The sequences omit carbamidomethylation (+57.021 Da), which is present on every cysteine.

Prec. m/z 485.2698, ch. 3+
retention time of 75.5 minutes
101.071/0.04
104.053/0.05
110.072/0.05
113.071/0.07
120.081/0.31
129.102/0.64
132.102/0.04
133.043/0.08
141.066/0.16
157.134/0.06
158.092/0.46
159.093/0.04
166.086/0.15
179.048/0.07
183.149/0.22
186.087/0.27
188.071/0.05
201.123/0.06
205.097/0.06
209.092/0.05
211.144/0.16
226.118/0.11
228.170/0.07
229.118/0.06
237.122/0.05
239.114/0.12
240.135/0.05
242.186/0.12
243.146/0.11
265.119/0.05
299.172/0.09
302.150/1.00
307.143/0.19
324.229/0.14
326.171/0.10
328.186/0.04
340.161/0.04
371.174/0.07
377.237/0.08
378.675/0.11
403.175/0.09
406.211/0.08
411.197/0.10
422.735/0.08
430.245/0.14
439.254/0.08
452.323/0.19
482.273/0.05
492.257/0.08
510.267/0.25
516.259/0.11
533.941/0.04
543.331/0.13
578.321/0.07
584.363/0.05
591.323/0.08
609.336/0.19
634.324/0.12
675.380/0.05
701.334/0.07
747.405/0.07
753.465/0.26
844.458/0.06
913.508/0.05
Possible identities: {"NAINKCPLLKPW": "secure"}
Mods: only the fixed ones
Molecular formula: C67H108N18O16S
Calculated mass: 1452.7911 Da
Mass error: -2.5 ppm
Source protein: Fructose-bisphosphate aldolase A (ALDOA, P04075)
Protein positions: 285-296
Species: Homo sapiens
Order not shown by the fragments: N1-A2, N4-C6, P7-L8
Explained peaks:
205.097,y1+ +W
302.150,y2+ +P
430.245,y3+ +K
543.331,y4+ +L
753.465,y6+ +PL
377.237,y6++
578.321,y9++ +NKC
186.087,b2+ +NA
299.172,b3+ +I
701.334,b6+ +NKC
158.092,a2+
324.229,PLL internal
371.174,CPL internal
403.175,NKC internal
452.323,PLLK internal
516.259,INKC internal
133.043,immonium C(cam)
159.093,immonium W

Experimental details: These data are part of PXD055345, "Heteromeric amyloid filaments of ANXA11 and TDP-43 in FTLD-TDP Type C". The material is from Homo sapiens. The sample: material: prefrontal cortex, sarkosyl-insoluble filament extract; clinical group: FTLD-TDP type C; extract: sarkosyl-insoluble, chymotrypsin digest; fraction: 3. Proteins were subjected to digestion with chymotrypsin. Mass spectrometer: Q Exactive Plus. Fragmentation method: HCD.